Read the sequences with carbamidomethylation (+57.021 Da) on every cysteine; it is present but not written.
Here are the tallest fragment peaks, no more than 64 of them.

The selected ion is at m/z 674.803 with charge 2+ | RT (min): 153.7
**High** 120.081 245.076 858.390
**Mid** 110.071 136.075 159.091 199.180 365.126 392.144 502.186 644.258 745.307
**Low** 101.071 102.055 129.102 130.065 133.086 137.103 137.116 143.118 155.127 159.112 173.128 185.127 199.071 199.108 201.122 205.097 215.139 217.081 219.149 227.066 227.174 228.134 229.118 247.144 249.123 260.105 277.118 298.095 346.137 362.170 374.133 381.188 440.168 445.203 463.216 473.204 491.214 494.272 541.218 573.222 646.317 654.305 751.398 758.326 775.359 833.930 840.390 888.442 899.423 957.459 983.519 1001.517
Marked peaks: 205.097 y1 | 365.126 y2 | 502.186 y3 | 573.222 y4 | 644.258 y5 | 745.307 y6 | 858.390 y7 | 957.459 y8 | 245.076 b2 | 392.144 b3 | 491.214 b4 | 227.066 b2-H2O | 374.133 b3-H2O | 473.204 b4-H2O | 102.055 a1 | 217.081 a2 | 463.216 a4 | 215.139 int LT | 219.149 int FV-CO | 247.144 int FV | 298.095 int HC | 362.170 int DFV | 381.188 int TAAH | 440.168 int AAHC | 110.071 Imm-H | 120.081 Imm-F | 159.091 Imm-W
Putative peptide: EDFVLTAAHCW
Match confidence: very strong, 99%
Molecular formula: C61H85N15O18S; Bond coverage: 9 of 10

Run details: The analysed material came from Homo sapiens. The sample: material: breast tumour tissue (FFPE) spiked with super-SILAC mix. Acquired with HCD fragmentation.